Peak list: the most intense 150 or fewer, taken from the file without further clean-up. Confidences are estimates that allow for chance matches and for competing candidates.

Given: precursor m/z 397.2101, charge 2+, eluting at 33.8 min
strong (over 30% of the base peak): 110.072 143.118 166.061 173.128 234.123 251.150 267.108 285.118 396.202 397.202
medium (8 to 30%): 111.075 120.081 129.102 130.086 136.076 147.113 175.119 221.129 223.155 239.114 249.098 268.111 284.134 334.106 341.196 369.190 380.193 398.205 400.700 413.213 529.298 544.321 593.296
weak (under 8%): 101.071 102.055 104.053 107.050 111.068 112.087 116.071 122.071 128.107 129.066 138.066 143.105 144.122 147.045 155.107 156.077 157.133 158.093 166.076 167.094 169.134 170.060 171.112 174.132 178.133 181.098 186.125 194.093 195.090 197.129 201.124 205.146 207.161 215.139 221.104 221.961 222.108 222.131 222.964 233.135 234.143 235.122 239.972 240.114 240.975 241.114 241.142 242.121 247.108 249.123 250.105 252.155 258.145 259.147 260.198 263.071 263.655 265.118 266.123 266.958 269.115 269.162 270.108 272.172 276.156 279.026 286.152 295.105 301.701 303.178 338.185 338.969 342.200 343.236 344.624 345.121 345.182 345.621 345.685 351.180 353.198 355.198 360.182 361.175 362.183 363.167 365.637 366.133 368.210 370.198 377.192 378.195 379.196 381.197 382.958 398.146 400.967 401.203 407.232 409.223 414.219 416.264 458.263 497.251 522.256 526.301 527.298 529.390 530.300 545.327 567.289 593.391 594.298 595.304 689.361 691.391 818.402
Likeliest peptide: SLADM[Oxidation]IK - fairly confident, 90%
Modified residues: oxidation on M5
Bonds covered: 5 of 6
Precursor neutral mass: 792.406 Da
Fragment assignments:
y1: 147.113
y2: 260.198
y3: 407.232
y4: 522.256
y5: 593.296
b2: 201.124
y1-H2O: 129.102
y1-NH3: 130.086
y3-CH4SO: 343.236
y4-CH4SO: 458.263
y5-CH4SO: 529.298
y6-NH3++: 345.182
a2: 173.128
immonium M: 104.053
a2 isotope: 174.132
y5-CH4SO isotope: 530.300
y5 isotope: 594.298
y5 2nd isotope: 595.304

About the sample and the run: For digestion, trypsin was used. Fragmentation: HCD; instrument: Q Exactive HF.